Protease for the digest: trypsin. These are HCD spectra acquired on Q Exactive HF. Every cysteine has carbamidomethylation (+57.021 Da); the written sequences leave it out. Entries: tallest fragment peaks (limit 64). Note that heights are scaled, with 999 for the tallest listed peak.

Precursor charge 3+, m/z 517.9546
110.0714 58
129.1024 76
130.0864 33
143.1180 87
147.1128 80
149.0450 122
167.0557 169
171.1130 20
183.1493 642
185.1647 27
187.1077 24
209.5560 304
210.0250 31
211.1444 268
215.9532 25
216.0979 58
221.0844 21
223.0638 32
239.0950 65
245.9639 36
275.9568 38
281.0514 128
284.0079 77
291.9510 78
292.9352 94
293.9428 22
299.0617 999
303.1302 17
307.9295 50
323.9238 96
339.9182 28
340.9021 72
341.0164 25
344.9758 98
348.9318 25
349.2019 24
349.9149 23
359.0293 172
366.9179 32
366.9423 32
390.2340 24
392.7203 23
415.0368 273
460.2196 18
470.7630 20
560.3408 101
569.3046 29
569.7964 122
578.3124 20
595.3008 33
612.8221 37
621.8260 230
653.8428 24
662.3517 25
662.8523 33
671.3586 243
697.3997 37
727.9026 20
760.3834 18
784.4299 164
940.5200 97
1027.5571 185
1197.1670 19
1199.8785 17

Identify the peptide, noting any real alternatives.
PIVSQSGVSHGLSGVK
Reliability: 99%

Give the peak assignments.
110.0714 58 imm H
129.1024 76 y1-H2O
130.0864 33 y1-NH3
143.1180 87 internal GL-CO
147.1128 80 y1
149.0450 122 unassigned
167.0557 169 unassigned
171.1130 20 internal GL
183.1493 642 a2
185.1647 27 unassigned
187.1077 24 y4-NH3 2+
209.5560 304 unassigned
210.0250 31 unassigned
211.1444 268 b2
215.9532 25 unassigned
216.0979 58 internal SQ
221.0844 21 unassigned
223.0638 32 unassigned
239.0950 65 unassigned
245.9639 36 unassigned
275.9568 38 unassigned
281.0514 128 unassigned
284.0079 77 unassigned
291.9510 78 unassigned
292.9352 94 unassigned
293.9428 22 unassigned
299.0617 999 unassigned
303.1302 17 internal SQS
307.9295 50 unassigned
323.9238 96 unassigned
339.9182 28 unassigned
340.9021 72 unassigned
341.0164 25 unassigned
344.9758 98 unassigned
348.9318 25 unassigned
349.2019 24 y7 2+
349.9149 23 unassigned
359.0293 172 unassigned
366.9179 32 unassigned
366.9423 32 unassigned
390.2340 24 y4
392.7203 23 y8 2+
415.0368 273 unassigned
460.2196 18 unassigned
470.7630 20 y10 2+
560.3408 101 y6
569.3046 29 y12-H2O 2+
569.7964 122 y12-NH3 2+
578.3124 20 y12 2+
595.3008 33 b6-NH3
612.8221 37 y13-H2O 2+
621.8260 230 y13 2+
653.8428 24 b14 2+
662.3517 25 y14-H2O 2+
662.8523 33 y14-NH3 2+
671.3586 243 y14 2+
697.3997 37 y7
727.9026 20 y15 2+
760.3834 18 unassigned
784.4299 164 y8
940.5200 97 y10
1027.5571 185 y11
1197.1670 19 unassigned
1199.8785 17 unassigned

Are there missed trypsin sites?
Zero.

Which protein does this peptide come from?
UDP-glucose 6-dehydrogenase (slr1299, P72834), residues 372 to 387.

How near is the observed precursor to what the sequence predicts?
By calculation the m/z is 517.9545, which means an error of +0.2 ppm.

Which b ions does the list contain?
b2 and b14.